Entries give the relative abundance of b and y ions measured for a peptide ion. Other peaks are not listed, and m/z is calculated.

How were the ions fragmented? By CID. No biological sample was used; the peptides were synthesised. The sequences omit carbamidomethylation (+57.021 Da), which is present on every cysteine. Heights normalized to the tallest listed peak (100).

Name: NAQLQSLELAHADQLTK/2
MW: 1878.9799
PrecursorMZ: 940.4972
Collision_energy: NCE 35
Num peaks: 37
314.146 17 b3
361.245 6 y3
427.230 17 b4
442.235 4 y8(2+)
489.303 24 y4
555.289 9 b5
563.299 4 y10(2+)
604.330 24 y5
638.836 6 b12(2+)
642.321 7 b6
663.357 4 y12(2+)
675.367 35 y6
696.349 2 b13(2+)
727.386 9 y13(2+)
755.405 7 b7
760.379 7 b14(2+)
783.928 19 y14(2+)
812.426 100 y7
816.921 11 b15(2+)
847.957 41 y15(2+)
867.444 30 b16(2+)
883.463 85 y8
884.447 59 b8
996.547 61 y9
997.531 48 b9
1068.568 19 b10
1125.590 63 y10
1205.627 26 b11
1238.674 30 y11
1276.664 17 b12
1325.706 76 y12
1391.691 44 b13
1453.765 28 y13
1519.750 9 b14
1566.849 22 y14
1632.834 17 b15
1733.882 6 b16

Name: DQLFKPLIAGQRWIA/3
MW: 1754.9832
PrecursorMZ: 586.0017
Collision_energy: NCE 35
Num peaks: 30
203.139 3 y2
244.093 9 b2
337.193 1 y5(2+)
357.177 7 b3
365.703 4 y6(2+)
389.218 3 y3
401.222 16 y7(2+)
457.764 3 y8(2+)
478.284 9 b8(2+)
504.245 15 b4
513.803 26 b9(2+)
542.313 13 b10(2+)
545.319 7 y4
562.832 3 y10(2+)
606.343 5 b11(2+)
626.880 6 y11(2+)
632.340 2 b5
673.378 11 y5
684.393 24 b12(2+)
700.414 15 y12(2+)
730.399 32 y6
756.956 50 y13(2+)
777.433 65 b13(2+)
801.437 14 y7
833.975 100 b14(2+)
842.477 5 b7
914.521 1 y8
955.561 12 b8
1026.598 3 b9
1027.605 2 y9

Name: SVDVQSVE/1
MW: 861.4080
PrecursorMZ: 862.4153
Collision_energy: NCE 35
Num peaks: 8
302.135 5 b3
401.203 10 b4
462.219 18 y4
529.262 25 b5
561.288 3 y5
616.294 24 b6
676.315 5 y6
715.362 100 b7

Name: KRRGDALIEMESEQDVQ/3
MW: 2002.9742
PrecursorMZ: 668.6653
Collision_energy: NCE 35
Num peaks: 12
455.783 3 b8(2+)
520.304 3 b9(2+)
585.824 2 b10(2+)
613.353 2 b5
650.346 14 b11(2+)
758.383 2 b13(2+)
822.412 5 b14(2+)
860.396 1 y15(2+)
879.926 24 b15(2+)
910.558 1 b8
929.460 100 b16(2+)
938.447 4 y16(2+)

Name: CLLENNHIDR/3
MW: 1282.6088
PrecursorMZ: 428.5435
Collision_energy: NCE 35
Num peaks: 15
175.119 3 y1
270.648 2 y4(2+)
274.122 15 b2
290.146 2 y2
384.691 13 y6(2+)
387.206 6 b3
403.230 5 y3
441.200 2 b7(2+)
449.212 22 y7(2+)
497.742 5 b8(2+)
505.754 100 y8(2+)
516.249 3 b4
540.289 2 y4
555.256 3 b9(2+)
562.296 9 y9(2+)

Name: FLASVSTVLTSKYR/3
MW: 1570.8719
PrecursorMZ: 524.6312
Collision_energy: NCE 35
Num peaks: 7
233.642 10 y3(2+)
261.160 8 b2
332.197 1 b3
577.332 3 y10(2+)
620.848 7 y11(2+)
656.367 100 y12(2+)
712.909 4 y13(2+)

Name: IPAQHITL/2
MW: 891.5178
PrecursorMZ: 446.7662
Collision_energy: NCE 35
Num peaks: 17
132.102 3 y1
211.144 4 b2
233.150 21 y2
274.153 2 b5(2+)
330.695 5 b6(2+)
341.698 2 y6(2+)
346.234 3 y3
381.219 78 b7(2+)
390.224 100 y7(2+)
410.240 2 b4
483.293 2 y4
547.299 14 b5
611.351 1 y5
660.383 29 b6
682.388 13 y6
761.430 10 b7
779.441 21 y7